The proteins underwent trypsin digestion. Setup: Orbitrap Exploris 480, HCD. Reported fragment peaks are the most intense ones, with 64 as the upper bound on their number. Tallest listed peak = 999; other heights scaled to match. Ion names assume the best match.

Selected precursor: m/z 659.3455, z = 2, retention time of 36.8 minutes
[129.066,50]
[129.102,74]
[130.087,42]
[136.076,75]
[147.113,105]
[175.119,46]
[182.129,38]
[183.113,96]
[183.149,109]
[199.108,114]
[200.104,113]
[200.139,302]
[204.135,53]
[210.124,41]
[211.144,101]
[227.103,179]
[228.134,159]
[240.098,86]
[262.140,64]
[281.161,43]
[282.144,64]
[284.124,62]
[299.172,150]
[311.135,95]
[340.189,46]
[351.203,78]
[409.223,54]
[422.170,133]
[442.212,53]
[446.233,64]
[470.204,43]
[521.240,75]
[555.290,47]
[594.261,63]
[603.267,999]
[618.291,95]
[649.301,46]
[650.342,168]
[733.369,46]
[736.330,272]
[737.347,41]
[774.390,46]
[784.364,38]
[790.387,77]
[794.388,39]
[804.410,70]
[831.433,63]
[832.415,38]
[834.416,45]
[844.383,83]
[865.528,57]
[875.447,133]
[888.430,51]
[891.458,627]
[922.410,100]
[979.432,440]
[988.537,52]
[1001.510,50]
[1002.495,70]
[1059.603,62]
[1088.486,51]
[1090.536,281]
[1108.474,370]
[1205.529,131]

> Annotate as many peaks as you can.
y1 (147.113) | y2 (204.135) | y3 (351.203) | y9 (891.458) | y9^2 (446.233) | b2 (228.134) | b3 (299.172) | y1-H2O (129.102) | y1-NH3 (130.087) | y10-H2O (1001.510) | y10-NH3 (1002.495) | b2-H2O (210.124) | b3-H2O (281.161) | b3-NH3 (282.144) | b4-H2O (409.223) | b8-NH3 (736.330) | a2 (200.139) | prec-H2O^2 (650.342)

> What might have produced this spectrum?
QVAQPGGDTIFGK 0.99

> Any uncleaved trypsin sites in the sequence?
No.

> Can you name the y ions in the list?
y1, y2, y3 and y9.